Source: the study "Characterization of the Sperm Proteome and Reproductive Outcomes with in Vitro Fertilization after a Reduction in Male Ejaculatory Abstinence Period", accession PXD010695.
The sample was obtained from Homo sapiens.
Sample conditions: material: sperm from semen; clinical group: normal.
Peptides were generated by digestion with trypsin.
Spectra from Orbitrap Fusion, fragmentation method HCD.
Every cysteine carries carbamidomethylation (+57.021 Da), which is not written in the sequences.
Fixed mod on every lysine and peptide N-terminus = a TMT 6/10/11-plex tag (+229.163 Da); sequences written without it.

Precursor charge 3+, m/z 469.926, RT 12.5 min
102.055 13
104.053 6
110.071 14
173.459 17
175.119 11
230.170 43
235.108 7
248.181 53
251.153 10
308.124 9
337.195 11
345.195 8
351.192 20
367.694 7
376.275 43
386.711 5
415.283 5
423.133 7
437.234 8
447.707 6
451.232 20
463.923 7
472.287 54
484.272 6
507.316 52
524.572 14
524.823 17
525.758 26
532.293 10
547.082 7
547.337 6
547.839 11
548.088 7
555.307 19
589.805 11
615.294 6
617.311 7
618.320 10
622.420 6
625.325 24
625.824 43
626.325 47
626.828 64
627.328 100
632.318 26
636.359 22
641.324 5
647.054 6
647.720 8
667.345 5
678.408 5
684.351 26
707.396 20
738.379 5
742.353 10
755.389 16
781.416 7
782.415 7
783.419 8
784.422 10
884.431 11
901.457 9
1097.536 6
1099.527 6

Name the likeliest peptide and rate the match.
DRAEAEMK, 99%

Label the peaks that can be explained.
102.06 is Imm-E, 104.05 is Imm-M, 230.17 is tag ion, 251.15 is b2++, 345.20 is b1, 351.19 is b4++, 376.28 is y1, 386.71 is b5++, 451.23 is b6++, 463.92 is precursor-H2O+++, 484.27 is b2-NH3, 507.32 is y2, 532.29 is y7++, 555.31 is b3-NH3, 636.36 is y3, 684.35 is b4-NH3, 707.40 is y4, 755.39 is b5-NH3, 884.43 is b6-NH3, 901.46 is b6

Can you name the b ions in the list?
b1, b2, b4, b5 and b6.